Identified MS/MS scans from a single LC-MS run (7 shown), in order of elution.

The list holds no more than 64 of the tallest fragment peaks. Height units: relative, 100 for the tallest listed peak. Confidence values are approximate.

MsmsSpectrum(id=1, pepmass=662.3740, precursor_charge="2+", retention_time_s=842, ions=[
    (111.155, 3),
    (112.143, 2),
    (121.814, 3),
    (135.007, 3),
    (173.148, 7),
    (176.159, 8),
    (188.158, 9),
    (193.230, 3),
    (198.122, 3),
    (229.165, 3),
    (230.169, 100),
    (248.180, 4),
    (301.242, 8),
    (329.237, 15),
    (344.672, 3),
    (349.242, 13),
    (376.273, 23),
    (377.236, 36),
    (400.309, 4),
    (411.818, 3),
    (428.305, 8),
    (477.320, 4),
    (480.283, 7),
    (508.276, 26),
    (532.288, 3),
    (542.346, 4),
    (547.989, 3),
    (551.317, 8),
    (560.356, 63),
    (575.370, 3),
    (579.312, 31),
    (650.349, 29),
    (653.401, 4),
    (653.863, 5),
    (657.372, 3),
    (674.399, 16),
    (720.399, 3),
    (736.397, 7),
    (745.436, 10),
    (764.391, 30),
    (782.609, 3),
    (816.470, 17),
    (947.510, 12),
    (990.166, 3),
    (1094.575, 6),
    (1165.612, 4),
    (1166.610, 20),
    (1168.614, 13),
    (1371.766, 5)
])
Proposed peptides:
- (+229.16)-FMAANPSK(+229.16), almost certain
Monoisotopic mass: 1322.7422 Da | Observed mass: 1322.733 Da
Fragment ions:
* 230.17 = whole tag
* 560.36 = y3
* 377.24 = b1
* 579.31 = b3
* 764.39 = b5
* 650.35 = b4
* 508.28 = b2
* 376.27 = y1
* 816.47 = y6
* 674.40 = y4
* 349.24 = a1
* 947.51 = y7
* 745.44 = y5
* 551.32 = a3
* 736.40 = a5
* 480.28 = a2
* 653.86 = precursor-NH3^2
* 542.35 = y3-H2O
* 657.37 = y4-NH3

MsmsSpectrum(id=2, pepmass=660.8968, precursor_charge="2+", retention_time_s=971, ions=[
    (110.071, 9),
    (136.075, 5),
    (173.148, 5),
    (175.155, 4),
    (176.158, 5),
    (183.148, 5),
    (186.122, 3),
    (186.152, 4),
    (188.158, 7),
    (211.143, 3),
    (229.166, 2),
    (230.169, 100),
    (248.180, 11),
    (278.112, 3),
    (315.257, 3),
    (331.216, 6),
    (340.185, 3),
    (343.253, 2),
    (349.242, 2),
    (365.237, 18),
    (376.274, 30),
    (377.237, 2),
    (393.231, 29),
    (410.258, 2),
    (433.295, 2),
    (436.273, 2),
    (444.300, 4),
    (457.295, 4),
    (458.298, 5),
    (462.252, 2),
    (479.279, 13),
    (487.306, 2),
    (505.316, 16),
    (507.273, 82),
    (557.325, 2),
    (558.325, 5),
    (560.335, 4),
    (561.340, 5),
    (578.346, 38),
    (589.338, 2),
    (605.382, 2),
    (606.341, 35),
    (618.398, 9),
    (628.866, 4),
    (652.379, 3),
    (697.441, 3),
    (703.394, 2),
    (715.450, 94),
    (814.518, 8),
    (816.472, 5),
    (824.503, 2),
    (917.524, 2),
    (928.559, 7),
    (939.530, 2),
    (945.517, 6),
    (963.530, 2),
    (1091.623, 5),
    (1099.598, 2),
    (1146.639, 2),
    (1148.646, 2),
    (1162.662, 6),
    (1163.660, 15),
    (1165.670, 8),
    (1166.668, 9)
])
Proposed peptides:
- (+229.16)-YNVPLEK(+229.16), almost certain
Monoisotopic mass: 1319.7855 Da | Observed mass: 1319.779 Da
Fragment ions:
* 230.17 = whole tag
* 715.45 = y4
* 507.27 = b2
* 578.35 = a3
* 606.34 = b3
* 376.27 = y1
* 393.23 = b1
* 365.24 = a1
* 505.32 = y2
* 479.28 = a2
* 618.40 = y3
* 814.52 = y5
* 928.56 = y6
* 945.52 = b6
* 136.08 = immonium Y
* 816.47 = b5
* 183.15 = int(PL-CO)
* 211.14 = int(PL)
* 652.38 = precursor-NH3^2
* 340.19 = int(PLE)
* 697.44 = y4-H2O
* 487.31 = y2-H2O
* 703.39 = b4
* 917.52 = a6

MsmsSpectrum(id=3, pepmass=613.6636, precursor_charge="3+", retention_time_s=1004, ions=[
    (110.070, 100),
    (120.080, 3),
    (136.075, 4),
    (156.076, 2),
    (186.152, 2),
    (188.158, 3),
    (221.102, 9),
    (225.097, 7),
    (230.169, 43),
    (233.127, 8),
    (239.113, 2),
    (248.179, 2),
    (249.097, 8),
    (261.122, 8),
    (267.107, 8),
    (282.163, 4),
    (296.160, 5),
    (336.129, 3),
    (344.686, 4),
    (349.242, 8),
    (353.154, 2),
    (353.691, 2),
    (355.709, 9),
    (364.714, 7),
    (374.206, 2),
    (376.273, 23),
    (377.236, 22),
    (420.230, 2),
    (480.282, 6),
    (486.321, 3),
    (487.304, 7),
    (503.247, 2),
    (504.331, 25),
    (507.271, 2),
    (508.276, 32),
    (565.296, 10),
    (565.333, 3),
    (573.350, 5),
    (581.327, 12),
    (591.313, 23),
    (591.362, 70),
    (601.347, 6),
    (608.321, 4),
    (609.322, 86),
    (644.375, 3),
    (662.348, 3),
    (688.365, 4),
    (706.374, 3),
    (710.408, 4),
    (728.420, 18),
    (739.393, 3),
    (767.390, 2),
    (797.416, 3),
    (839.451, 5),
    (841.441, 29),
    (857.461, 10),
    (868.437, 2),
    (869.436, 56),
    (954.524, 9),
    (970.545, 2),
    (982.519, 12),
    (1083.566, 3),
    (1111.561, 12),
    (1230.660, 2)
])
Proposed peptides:
- (+229.16)-FMTPYIEHSQK(+229.16), almost certain
Monoisotopic mass: 1837.9802 Da | Observed mass: 1837.969 Da
Fragment ions:
* 110.07 = immonium H
* 609.32 = b3
* 591.36 = y3
* 869.44 = b5
* 230.17 = whole tag
* 508.28 = b2
* 841.44 = a5
* 504.33 = y2
* 591.31 = b3-H2O
* 376.27 = y1
* 377.24 = b1
* 728.42 = y4
* 1111.56 = b7
* 982.52 = b6
* 581.33 = a3
* 857.46 = y5
* 954.52 = a6
* 355.71 = y4-H2O^2
* 233.13 = int(PY-CO)
* 261.12 = int(PY)
* 349.24 = a1
* 249.10 = int(EH-H2O)
* 267.11 = int(EH)
* 487.30 = y2-NH3
* 364.71 = y4^2
* 225.10 = int(HS)
* 480.28 = a2
* 839.45 = y5-H2O
* 573.35 = y3-H2O
* 710.41 = y4-H2O
* 136.08 = immonium Y
* 688.37 = b4-H2O
* 1083.57 = a7
* 486.32 = y2-H2O
* 120.08 = immonium F
* 706.37 = b4
* 1230.66 = y8
* 970.55 = y6
* 239.11 = int(EH-CO)
* 353.15 = int(HSQ)
* 374.21 = int(PYI)
* 503.25 = int(PYIE)
* 420.23 = y5-H2O^2

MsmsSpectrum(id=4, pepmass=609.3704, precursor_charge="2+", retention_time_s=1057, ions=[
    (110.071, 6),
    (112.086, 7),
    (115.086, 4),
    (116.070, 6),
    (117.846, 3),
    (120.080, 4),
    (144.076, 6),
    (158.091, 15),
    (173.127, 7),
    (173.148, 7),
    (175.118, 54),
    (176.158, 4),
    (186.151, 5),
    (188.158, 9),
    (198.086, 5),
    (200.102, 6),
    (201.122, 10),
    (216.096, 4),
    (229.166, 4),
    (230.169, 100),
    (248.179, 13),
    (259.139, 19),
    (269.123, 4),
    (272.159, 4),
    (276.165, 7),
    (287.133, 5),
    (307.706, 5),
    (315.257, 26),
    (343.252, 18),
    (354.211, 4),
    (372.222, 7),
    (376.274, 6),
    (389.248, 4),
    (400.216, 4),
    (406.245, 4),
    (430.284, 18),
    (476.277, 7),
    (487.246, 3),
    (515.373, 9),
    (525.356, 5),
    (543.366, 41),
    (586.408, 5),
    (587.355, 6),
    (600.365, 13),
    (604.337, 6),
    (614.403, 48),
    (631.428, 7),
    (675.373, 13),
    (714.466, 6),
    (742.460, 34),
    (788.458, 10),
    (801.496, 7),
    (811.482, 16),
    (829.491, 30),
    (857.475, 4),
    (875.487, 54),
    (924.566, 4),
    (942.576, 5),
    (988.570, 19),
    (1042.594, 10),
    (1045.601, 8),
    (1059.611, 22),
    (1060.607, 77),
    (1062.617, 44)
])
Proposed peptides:
- (+229.16)-ISLAQSLTR, almost certain
Monoisotopic mass: 1216.7342 Da | Observed mass: 1216.726 Da
Fragment ions:
* 230.17 = whole tag
* 875.49 = y8
* 175.12 = y1
* 614.40 = b4
* 543.37 = b3
* 742.46 = b5
* 829.49 = b6
* 315.26 = a1
* 259.14 = y2-NH3
* 343.25 = b1
* 430.28 = b2
* 811.48 = b6-H2O
* 158.09 = y1-NH3
* 600.37 = precursor-H2O^2
* 675.37 = y6
* 201.12 = int(SL)
* 788.46 = y7
* 515.37 = a3
* 801.50 = a6
* 476.28 = y4
* 112.09 = immonium R-NH3
* 372.22 = y3-NH3
* 173.13 = int(SL-CO)
* 276.17 = y2
* 200.10 = int(AQ)
* 604.34 = y5
* 714.47 = a5
* 525.36 = b3-H2O
* 287.13 = int(AQS)
* 942.58 = b7
* 198.09 = int(QS-H2O)
* 586.41 = a4
* 400.22 = int(SLAQ)
* 269.12 = int(AQS-H2O)
* 216.10 = int(QS)
* 857.48 = y8-H2O
* 924.57 = b7-H2O
* 389.25 = y3
* 272.16 = int(SLA)

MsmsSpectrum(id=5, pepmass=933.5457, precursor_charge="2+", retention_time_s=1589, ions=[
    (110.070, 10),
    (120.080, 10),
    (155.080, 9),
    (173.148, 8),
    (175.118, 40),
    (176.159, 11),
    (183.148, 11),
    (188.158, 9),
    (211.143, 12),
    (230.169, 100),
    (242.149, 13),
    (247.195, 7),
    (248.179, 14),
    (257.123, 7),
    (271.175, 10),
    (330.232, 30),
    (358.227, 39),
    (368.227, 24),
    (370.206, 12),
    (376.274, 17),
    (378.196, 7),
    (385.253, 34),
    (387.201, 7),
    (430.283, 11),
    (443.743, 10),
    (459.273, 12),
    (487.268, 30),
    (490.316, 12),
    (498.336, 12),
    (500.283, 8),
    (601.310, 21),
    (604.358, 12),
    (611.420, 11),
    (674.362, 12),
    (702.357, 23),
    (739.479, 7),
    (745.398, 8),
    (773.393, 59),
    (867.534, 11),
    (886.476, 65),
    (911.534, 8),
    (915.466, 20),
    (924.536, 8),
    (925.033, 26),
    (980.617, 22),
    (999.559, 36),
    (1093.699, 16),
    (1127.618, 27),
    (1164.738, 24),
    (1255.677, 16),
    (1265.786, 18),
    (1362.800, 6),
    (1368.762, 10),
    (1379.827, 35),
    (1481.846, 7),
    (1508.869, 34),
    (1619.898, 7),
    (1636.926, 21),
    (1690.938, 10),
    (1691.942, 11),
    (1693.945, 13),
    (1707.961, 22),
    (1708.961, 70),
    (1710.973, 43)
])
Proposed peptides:
- (+229.16)-QENTAILQQLLPLR, almost certain
Monoisotopic mass: 1865.0937 Da | Observed mass: 1865.077 Da
Fragment ions:
* 230.17 = whole tag
* 886.48 = b6
* 773.39 = b5
* 175.12 = y1
* 358.23 = b1
* 999.56 = b7
* 1379.83 = y12
* 1508.87 = y13
* 385.25 = y3
* 487.27 = b2
* 330.23 = a1
* 1127.62 = b8
* 925.03 = precursor-NH3^2
* 368.23 = y3-NH3
* 1164.74 = y10
* 702.36 = b4
* 980.62 = y8
* 601.31 = b3
* 1265.79 = y11
* 1255.68 = b9
* 1093.70 = y9
* 242.15 = int(LQ)
* 674.36 = a4
* 459.27 = a2
* 498.34 = y4
* 370.21 = int(LQQ)
* 211.14 = int(LP)
* 183.15 = int(LP-CO)
* 611.42 = y5
* 867.53 = y7
* 1368.76 = b10
* 271.18 = y2-NH3
* 745.40 = a5
* 924.54 = precursor-H2O^2
* 257.12 = int(QQ)
* 1481.85 = b11
* 739.48 = y6
* 1362.80 = y12-NH3

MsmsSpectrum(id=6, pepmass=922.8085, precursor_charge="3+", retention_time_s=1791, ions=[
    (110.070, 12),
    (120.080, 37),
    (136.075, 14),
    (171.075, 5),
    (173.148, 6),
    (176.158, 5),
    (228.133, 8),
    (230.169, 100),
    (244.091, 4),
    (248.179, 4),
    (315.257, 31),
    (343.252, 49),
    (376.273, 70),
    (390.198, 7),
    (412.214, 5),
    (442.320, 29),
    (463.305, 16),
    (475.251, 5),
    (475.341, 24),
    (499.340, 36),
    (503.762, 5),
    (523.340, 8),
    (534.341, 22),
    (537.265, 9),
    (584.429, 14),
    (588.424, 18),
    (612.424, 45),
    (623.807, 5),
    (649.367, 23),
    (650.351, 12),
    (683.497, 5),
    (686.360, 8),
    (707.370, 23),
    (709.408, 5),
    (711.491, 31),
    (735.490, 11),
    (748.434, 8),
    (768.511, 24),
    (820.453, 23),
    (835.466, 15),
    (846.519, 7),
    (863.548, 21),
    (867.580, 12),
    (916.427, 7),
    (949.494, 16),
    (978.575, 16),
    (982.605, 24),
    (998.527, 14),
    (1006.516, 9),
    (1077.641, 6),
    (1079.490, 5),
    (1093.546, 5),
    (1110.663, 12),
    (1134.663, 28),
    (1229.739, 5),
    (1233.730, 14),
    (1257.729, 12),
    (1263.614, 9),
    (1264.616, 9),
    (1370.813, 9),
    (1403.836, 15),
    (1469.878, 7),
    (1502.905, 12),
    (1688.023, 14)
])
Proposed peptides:
- (+229.16)-C(+57.02)FIGLEGSTSFLNLYSVDASK(+229.16), almost certain
Monoisotopic mass: 2765.4352 Da | Observed mass: 2765.404 Da
Fragment ions:
* 230.17 = whole tag
* 376.27 = y1
* 120.08 = immonium F
* 649.37 = y4
* 707.37 = b4
* 820.45 = b5
* 534.34 = y3
* 463.31 = y2
* 949.49 = b6
* 835.47 = y6
* 136.08 = immonium Y
* 998.53 = y7
* 650.35 = b3
* 1006.52 = b7
* 1264.62 = b10-H2O M+1
* 1263.61 = b10-H2O
* 537.27 = b2
* 748.43 = y5
* 390.20 = b1
* 1093.55 = b8

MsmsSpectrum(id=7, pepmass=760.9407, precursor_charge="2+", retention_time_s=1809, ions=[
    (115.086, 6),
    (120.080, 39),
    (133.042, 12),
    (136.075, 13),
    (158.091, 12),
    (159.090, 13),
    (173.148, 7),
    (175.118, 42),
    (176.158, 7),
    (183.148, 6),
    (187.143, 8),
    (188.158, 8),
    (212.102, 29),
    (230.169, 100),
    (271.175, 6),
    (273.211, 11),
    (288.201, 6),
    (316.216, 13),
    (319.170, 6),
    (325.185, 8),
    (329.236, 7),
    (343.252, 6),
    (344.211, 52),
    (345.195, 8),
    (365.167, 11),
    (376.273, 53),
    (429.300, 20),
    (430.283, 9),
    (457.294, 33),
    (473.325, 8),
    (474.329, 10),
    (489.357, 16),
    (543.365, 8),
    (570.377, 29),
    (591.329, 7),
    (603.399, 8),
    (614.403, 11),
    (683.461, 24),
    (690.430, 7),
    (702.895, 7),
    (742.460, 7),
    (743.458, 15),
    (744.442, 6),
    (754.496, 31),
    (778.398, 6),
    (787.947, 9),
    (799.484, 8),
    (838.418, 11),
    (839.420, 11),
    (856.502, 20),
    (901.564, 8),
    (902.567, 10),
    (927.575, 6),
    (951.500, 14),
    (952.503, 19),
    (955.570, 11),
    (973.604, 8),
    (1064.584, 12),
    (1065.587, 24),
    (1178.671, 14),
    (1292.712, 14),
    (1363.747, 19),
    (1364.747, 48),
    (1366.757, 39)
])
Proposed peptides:
- (+229.16)-NIILAFAC(+57.02)TLR, almost certain
Monoisotopic mass: 1519.8748 Da | Observed mass: 1519.867 Da
Fragment ions:
* 230.17 = whole tag
* 344.21 = b1
* 175.12 = y1
* 120.08 = immonium F
* 457.29 = b2
* 754.50 = b5
* 570.38 = b3
* 683.46 = b4
* 429.30 = a2
* 951.50 = y8
* 316.22 = a1
* 158.09 = y1-NH3
* 133.04 = immonium C(cam)
* 1064.58 = y9
* 839.42 = y7 M+1
* 838.42 = y7
* 955.57 = b7-NH3
* 901.56 = b6
* 271.18 = y2-NH3
* 288.20 = y2

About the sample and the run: Protein digestion was performed with trypsin. MS2 fragmentation method: HCD.